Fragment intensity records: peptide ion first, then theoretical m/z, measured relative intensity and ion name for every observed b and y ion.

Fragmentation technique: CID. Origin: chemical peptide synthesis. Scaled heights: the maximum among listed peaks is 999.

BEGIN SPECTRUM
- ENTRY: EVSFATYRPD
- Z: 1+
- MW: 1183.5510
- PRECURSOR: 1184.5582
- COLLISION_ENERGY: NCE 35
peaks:
387.199 <20>(y3+) 534.256 <70>(b5+) 550.262 <40>(y4+) 635.304 <30>(b6+) 651.310 <60>(y5+) 722.347 <80>(y6+)
798.367 <20>(b7+) 869.415 <80>(y7+) 954.468 <999>(b8+) 956.447 <150>(y8+) 1051.521 <360>(b9+) 1055.516 <899>(y9+)
END SPECTRUM

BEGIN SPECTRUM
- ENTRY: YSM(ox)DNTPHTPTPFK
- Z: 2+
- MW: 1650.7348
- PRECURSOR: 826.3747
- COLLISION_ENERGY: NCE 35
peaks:
391.234 <256>(y3+) 398.138 <23>(b3+) 481.687 <23>(b8++) 492.282 <23>(y4+) 513.165 <163>(b4+) 532.211 <46>(b9++)
570.296 <70>(y10++) 589.334 <511>(y5+) 627.208 <93>(b5+) 679.788 <23>(b12++) 690.382 <325>(y6+) 701.327 <302>(y12++)
728.256 <139>(b6+) 744.843 <209>(y13++) 753.322 <93>(b13++) 924.494 <999>(y8+) 962.367 <163>(b8+) 1025.542 <186>(y9+)
1063.415 <441>(b9+) 1139.584 <232>(y10+) 1254.611 <139>(y11+) 1261.515 <209>(b11+) 1505.637 <46>(b13+)
END SPECTRUM

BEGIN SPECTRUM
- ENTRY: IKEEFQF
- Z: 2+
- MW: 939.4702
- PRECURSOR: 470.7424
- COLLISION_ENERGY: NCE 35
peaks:
166.086 <410>(y1+) 242.186 <210>(b2+) 294.145 <130>(y2+) 324.174 <20>(b5++) 371.229 <80>(b3+) 388.203 <290>(b6++)
414.200 <30>(y6++) 441.213 <240>(y3+) 500.271 <240>(b4+) 570.256 <30>(y4+) 647.340 <220>(b5+) 699.298 <280>(y5+)
775.398 <999>(b6+) 827.393 <90>(y6+)
END SPECTRUM

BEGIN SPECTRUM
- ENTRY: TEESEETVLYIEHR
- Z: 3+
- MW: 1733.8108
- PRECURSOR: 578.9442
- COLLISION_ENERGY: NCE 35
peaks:
231.098 <170>(b2+) 312.178 <20>(y2+) 359.188 <20>(y5++) 360.140 <30>(b3+) 415.730 <30>(y6++) 441.220 <30>(y3+)
447.172 <10>(b4+) 465.264 <20>(y7++) 515.788 <130>(y8++) 554.305 <60>(y4+) 644.830 <60>(y10++) 688.346 <320>(y11++)
717.368 <60>(y5+) 752.868 <999>(y12++) 817.389 <110>(y13++) 830.452 <30>(y6+)
END SPECTRUM